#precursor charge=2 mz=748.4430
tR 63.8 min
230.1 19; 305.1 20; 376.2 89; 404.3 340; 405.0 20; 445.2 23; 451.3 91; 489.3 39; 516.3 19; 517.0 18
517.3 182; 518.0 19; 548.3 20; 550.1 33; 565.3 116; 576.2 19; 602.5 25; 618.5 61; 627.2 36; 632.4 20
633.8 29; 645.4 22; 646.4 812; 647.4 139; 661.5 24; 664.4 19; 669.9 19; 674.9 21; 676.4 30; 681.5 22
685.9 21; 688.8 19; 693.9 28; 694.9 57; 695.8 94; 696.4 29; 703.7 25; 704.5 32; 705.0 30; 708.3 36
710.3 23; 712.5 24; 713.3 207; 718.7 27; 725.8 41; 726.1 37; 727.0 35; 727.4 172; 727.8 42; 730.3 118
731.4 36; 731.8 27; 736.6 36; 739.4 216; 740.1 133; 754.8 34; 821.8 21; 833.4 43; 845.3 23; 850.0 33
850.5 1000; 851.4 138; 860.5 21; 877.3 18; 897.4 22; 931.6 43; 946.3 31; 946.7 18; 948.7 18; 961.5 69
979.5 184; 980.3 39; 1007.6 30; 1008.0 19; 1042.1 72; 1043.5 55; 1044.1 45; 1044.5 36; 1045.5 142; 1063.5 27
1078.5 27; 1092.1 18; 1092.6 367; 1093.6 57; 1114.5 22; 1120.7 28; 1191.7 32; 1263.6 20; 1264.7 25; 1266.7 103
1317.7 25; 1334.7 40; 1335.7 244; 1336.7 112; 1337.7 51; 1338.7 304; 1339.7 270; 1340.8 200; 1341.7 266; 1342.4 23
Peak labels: 376.2 = a1; 404.3 = b1; 451.3 = y1; 489.3 = a2; 517.3 = b2; 565.3 = y2; 646.4 = b3; 647.4 = b3 isotope; 696.4 = y3; 739.4 = p-H2O^2; 833.4 = y5-NH3; 850.5 = y5; 851.4 = y5 isotope; 931.6 = b6; 961.5 = y6-H2O; 979.5 = y6; 980.3 = y6 isotope; 1045.5 = b7; 1092.6 = y7; 1093.6 = y7 isotope
Candidate: [+304.2071]-VLEPGMNK[+304.2071] [almost certain, 99%]
Modifications: a TMTpro tag on the N-terminus and a TMTpro tag on K8
Calculated mass: 1494.8725 Da
Bonds covered: 6 of 7
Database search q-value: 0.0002
Source protein: SD-repeat containing protein B domain-containing protein (KY5_0206c, A0A291Q152)
Residues: 67-74
Measured neutral mass: 1494.871 Da
Order not fixed by the main ion series: P4-G5

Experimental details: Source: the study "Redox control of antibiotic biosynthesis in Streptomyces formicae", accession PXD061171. Sample origin: Streptomyces formicae. Conditions of this sample: material: whole-cell biomass; medium: SFM agar; time: 5 days growth. Protease used: trypsin. Fragmentation was carried out by CID, with Orbitrap Eclipse as the instrument. The fragment scans are low resolution (about ±0.5 m/z).